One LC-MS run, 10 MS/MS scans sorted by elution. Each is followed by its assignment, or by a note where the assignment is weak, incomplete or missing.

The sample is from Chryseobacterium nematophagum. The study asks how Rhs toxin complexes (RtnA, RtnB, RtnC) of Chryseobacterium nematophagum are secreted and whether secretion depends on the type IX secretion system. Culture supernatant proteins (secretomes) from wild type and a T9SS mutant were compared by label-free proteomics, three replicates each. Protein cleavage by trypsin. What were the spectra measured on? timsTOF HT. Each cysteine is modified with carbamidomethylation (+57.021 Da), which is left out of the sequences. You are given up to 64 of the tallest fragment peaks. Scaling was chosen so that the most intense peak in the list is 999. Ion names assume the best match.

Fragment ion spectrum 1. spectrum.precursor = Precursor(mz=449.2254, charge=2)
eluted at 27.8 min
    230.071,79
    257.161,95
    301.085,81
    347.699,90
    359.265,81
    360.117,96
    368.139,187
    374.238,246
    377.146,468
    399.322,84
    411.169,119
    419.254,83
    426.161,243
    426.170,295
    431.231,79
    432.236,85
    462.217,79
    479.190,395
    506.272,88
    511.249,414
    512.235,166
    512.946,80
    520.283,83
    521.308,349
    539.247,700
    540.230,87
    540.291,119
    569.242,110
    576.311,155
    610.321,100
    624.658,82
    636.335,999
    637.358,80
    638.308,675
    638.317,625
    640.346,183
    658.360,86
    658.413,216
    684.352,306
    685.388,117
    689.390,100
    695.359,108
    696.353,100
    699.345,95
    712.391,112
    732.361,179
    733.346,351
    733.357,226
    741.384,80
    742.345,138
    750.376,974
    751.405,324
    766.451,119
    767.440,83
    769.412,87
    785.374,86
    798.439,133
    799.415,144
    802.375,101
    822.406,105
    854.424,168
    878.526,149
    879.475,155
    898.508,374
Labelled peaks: 374.238 y3, 521.308 y4, 636.335 y5, 750.376 y6, 377.146 b3, 257.161 y2-H2O, 732.361 y6-H2O, 733.346 y6-NH3, 360.117 b3-NH3
Candidate: FNDFVQK - fairly high
Mass error: -3.3 ppm
Explained intensity: 28%
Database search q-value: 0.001

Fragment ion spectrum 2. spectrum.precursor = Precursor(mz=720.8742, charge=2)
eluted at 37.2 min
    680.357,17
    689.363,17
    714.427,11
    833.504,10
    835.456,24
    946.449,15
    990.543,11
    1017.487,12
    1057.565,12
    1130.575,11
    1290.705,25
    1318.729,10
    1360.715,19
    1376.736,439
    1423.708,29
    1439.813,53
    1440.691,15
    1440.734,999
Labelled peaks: 714.427 b6, 990.543 b8, 1057.565 y9-CH4SO, 1440.734 precursor
Candidate: RYPAIIFEM(ox)ER - low

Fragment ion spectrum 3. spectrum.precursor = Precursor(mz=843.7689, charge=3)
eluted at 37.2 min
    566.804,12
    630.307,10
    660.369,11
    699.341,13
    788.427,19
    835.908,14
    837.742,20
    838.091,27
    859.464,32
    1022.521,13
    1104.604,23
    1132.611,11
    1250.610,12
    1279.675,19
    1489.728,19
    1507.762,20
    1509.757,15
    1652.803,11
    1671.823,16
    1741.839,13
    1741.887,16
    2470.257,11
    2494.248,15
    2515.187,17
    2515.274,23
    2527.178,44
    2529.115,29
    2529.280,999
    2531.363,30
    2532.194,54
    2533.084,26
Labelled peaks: 660.369 y6, 788.427 y7, 859.464 y8, 1022.521 y9, 1250.610 y11, 699.341 y12 2+, 630.307 b6, 1132.611 b10, 566.804 b10 2+, 1279.675 b11, 1507.762 b13, 835.908 b14 2+, 1741.839 b15, 1489.728 b13-H2O, 1652.803 b14-H2O, 1104.604 a10, 838.091 precursor-NH3 3+, 2529.280 precursor
Candidate: GSLKEDKNFIFNNYAQQNASLK - fairly high
Mass error: +7.5 ppm
Explained intensity: 80%
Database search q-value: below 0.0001

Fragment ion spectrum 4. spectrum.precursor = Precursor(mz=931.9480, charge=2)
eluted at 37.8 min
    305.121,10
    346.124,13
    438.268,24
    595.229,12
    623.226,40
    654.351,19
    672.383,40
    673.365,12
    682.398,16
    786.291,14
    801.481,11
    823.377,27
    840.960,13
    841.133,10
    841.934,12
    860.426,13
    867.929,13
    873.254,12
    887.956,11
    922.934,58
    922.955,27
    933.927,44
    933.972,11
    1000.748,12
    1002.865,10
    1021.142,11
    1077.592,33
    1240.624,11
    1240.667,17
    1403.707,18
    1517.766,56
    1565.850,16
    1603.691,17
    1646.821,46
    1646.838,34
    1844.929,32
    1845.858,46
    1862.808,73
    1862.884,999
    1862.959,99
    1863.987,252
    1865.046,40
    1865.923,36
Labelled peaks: 801.481 y7, 1077.592 y9, 1240.667 y10, 1403.707 y11, 1517.766 y12, 1646.821 y13, 346.124 b3, 623.226 b5, 786.291 b6, 1603.691 b13, 922.934 precursor-H2O 2+, 1862.884 precursor
Candidate: ESENYYFEKDGLQLK - fairly high
Mass error: +4.3 ppm
Explained intensity: 57%
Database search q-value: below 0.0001

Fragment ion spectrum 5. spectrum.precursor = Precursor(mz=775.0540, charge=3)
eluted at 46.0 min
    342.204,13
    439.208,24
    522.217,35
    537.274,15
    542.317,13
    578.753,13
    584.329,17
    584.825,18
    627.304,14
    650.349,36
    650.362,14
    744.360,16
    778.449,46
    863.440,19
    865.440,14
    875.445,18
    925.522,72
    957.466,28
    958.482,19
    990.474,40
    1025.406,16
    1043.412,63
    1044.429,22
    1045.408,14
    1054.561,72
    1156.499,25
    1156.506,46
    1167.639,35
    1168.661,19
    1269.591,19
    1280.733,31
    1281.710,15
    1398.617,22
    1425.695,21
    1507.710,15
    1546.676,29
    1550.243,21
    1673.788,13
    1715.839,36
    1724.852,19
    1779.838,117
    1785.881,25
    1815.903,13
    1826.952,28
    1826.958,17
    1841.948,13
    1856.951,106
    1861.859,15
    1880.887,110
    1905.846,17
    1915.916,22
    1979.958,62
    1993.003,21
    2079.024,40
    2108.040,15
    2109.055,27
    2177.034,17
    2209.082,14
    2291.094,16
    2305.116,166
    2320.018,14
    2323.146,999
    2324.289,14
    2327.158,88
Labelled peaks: 537.274 y4, 650.349 y5, 778.449 y6, 925.522 y7, 1054.561 y8, 1167.639 y9, 584.329 y9 2+, 1280.733 y10, 1856.951 y15, 2108.040 y17, 2209.082 y18, 1043.412 b9, 522.217 b9 2+, 1156.499 b10, 578.753 b10 2+, 1269.591 b11, 1398.617 b12, 1673.788 b14, 1915.916 b16, 2177.034 b18, 1025.406 b9-H2O, 2323.146 precursor, 2109.055 y17 iso1
Candidate: NTNHPSYNDIIEFKLENFK - high
Mass error: +5.2 ppm
Explained intensity: 57%
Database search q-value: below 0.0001
Likely interfering peptide: LEVVTPEEYM(ox)GDIVGDLNRR (3+), giving 342.204 b3, 542.317 b5, 1779.838 y15, 1880.887 y16, 1979.958 y17, 2079.024 y18

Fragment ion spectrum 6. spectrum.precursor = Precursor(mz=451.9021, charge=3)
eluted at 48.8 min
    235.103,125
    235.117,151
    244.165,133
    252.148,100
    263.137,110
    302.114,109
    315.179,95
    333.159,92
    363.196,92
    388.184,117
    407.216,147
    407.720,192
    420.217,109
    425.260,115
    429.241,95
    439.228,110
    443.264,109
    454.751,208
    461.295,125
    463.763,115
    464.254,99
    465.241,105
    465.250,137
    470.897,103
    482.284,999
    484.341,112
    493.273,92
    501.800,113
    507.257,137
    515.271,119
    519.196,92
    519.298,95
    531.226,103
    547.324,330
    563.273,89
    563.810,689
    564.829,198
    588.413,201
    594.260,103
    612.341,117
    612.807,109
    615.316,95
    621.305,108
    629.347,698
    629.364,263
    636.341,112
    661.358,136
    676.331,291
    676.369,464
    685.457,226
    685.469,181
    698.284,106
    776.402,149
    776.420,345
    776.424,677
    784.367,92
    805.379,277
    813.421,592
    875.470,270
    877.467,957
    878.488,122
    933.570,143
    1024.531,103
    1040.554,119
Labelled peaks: 425.260 y3, 482.284 y4, 629.347 y5, 315.179 y5 2+, 776.420 y6, 877.467 y7, 1024.531 y8, 465.250 internal FFGL
Candidate: ITDFTFFGLHR - high
Mass error: -2.4 ppm
Explained intensity: 26%
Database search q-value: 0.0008

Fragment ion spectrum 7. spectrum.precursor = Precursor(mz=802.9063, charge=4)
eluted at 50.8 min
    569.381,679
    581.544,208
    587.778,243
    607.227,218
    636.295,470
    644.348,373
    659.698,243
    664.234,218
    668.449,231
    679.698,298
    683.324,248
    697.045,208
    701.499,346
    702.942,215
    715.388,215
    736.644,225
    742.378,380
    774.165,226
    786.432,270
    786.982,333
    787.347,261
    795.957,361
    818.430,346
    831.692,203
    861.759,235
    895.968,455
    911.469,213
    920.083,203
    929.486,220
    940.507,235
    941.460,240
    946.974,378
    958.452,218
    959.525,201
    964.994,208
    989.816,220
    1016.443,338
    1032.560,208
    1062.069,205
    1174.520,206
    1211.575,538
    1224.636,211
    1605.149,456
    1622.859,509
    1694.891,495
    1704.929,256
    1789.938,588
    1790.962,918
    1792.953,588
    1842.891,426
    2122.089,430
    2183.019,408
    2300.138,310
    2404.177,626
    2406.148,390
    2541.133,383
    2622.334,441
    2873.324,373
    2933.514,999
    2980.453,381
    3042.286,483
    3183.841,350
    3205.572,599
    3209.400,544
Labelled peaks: 569.381 y5, 668.449 y6, 1622.859 y14, 1790.962 y16, 895.968 y16 2+, 2122.089 y19, 2933.514 y26, 1016.443 b8, 1174.520 b10, 636.295 b11 2+, 2541.133 b22
Candidate: DCDYVLHLASPFPAQNPKDENEVIIPAR - fairly high
Mass error: +9.4 ppm
Explained intensity: 25%
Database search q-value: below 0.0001

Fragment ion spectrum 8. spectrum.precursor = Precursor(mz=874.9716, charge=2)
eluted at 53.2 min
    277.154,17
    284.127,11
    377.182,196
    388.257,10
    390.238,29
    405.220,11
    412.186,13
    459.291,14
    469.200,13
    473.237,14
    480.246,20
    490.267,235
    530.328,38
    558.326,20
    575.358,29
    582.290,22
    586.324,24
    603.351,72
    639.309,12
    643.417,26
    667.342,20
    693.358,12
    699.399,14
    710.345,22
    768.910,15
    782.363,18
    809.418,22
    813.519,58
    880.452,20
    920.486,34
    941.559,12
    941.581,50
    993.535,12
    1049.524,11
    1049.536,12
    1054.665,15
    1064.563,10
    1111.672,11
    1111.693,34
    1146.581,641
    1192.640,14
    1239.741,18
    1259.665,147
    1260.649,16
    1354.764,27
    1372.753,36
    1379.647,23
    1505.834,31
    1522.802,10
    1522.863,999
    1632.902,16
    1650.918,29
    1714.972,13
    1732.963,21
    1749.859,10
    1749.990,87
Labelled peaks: 480.246 y4, 693.358 y6, 920.486 y9, 1049.524 y10, 1146.581 y11, 1259.665 y12, 1372.753 y13, 377.182 b3, 490.267 b4, 603.351 b5, 473.237 b4-NH3, 586.324 b5-NH3, 575.358 a5, 277.154 internal YI, 284.127 internal PEG, 390.238 internal YIL
Candidate: NVYILPEGGINVDFAK - fairly high
Mass error: +8.1 ppm
Explained intensity: 45%
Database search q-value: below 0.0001
Likely interfering peptide: VQPADQGLQGLIAAGLAK (2+), giving 388.257 y4, 459.291 y5, 530.328 y6, 639.309 b6, 643.417 y7, 809.418 b8, 813.519 y9, 941.581 y10, 1054.665 y11, 1239.741 y13, 1354.764 y14, 1522.863 y16, 1650.918 y17

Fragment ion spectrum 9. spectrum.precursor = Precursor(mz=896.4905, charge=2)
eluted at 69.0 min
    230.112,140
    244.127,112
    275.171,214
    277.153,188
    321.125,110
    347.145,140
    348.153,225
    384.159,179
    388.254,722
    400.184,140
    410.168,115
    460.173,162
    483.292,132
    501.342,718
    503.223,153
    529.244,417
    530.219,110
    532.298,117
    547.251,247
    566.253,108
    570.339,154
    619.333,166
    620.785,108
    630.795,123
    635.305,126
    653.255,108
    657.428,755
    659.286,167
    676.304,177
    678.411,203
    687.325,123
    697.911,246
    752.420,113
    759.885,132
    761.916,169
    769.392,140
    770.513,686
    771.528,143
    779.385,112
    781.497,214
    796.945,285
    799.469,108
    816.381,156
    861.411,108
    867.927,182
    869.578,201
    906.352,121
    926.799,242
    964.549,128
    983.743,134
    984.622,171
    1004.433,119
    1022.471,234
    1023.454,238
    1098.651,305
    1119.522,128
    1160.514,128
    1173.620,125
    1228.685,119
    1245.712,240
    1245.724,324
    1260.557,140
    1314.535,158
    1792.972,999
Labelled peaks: 275.171 y2, 388.254 y3, 501.342 y4, 657.428 y6, 770.513 y7, 869.578 y8, 1098.651 y10, 1245.724 y11, 400.184 b4, 547.251 b5, 1022.471 b9, 1228.685 y11-NH3, 752.420 y13-NH3 2+, 529.244 b5-H2O, 530.219 b5-NH3, 676.304 b6-H2O, 906.352 b8-NH3, 1004.433 b9-H2O, 244.127 a3, 410.168 internal FFD
Candidate: EAAQFFDNVIGVILQK - high
Mass error: +5.4 ppm
Explained intensity: 43%
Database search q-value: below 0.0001

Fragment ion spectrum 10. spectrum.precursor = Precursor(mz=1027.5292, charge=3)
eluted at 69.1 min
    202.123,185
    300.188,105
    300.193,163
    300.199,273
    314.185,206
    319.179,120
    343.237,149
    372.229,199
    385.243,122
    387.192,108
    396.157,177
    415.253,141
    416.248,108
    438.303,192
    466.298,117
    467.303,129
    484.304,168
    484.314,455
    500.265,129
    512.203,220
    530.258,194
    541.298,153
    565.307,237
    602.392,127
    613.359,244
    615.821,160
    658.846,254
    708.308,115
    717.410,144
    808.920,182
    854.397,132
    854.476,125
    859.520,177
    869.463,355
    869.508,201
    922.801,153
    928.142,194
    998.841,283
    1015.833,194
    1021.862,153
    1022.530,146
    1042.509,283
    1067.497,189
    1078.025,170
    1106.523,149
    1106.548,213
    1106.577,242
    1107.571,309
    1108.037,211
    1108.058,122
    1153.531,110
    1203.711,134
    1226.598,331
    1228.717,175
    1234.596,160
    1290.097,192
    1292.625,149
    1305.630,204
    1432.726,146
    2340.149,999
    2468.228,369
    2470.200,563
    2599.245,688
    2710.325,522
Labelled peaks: 602.392 y5, 717.410 y6, 854.476 y7, 658.846 y11 2+, 1042.509 y18 2+, 1078.025 y19 2+, 1106.548 y20 2+, 2340.149 y21, 2468.228 y22, 1234.596 y22 2+, 2710.325 y24, 300.193 b3, 484.314 b5, 613.359 b6, 869.463 b8, 466.298 b5-H2O, 1021.862 precursor-NH3 3+
Candidate: SIVALEQQGASSFFGELSFDIHDLLQTK - fairly high
Mass error: +5.0 ppm
Explained intensity: 35%
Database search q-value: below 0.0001